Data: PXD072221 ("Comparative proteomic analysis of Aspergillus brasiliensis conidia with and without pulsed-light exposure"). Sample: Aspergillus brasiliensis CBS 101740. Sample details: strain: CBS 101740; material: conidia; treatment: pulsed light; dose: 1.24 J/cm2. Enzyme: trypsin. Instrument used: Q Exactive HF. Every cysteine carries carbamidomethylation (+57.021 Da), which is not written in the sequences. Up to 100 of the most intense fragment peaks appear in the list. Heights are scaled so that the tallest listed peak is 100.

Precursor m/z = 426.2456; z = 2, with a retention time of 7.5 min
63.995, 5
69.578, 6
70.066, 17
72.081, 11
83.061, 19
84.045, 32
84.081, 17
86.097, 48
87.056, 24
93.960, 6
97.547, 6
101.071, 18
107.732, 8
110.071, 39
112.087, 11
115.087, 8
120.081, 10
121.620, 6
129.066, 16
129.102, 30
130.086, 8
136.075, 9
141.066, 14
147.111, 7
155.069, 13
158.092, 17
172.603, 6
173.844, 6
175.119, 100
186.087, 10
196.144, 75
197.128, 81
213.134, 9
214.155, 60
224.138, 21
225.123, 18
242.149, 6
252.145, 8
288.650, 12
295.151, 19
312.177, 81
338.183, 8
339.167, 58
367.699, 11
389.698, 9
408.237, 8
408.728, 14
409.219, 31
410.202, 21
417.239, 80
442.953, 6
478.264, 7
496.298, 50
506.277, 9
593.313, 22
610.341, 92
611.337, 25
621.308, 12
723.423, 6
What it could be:
1) QLNAIHR (prob. 99%)
Molecular formula: C36H62N14O10 | Monoisotopic mass: 850.4773 Da | Intensity explained: 64% | Backbone bonds with an ion: 5 of 6 | Protein match: Ribosomal protein L15 (ASPBRDRAFT_172742, A0A1L9UTQ4) | Position in protein: 32-38 | Organism: Aspergillus brasiliensis | Observed mass: 850.477 Da
Ion assignments: 175.12 is y1, 312.18 is y2, 496.30 is y4, 610.34 is y5, 723.42 is y6, 242.15 is b2, 158.09 is y1-17, 295.15 is y2-17, 408.24 is y3-17, 593.31 is y5-17, 224.14 is b2-18, 225.12 is b2-17, 338.18 is b3-18, 339.17 is b3-17, 409.22 is b4-18, 410.20 is b4-17, 101.07 is a1, 214.16 is a2, 417.24 is parent-18(2+), 186.09 is int. NA, 84.05 is imm Q-17, 86.10 is imm L/I, 87.06 is imm N, 110.07 is imm H, 112.09 is imm R-17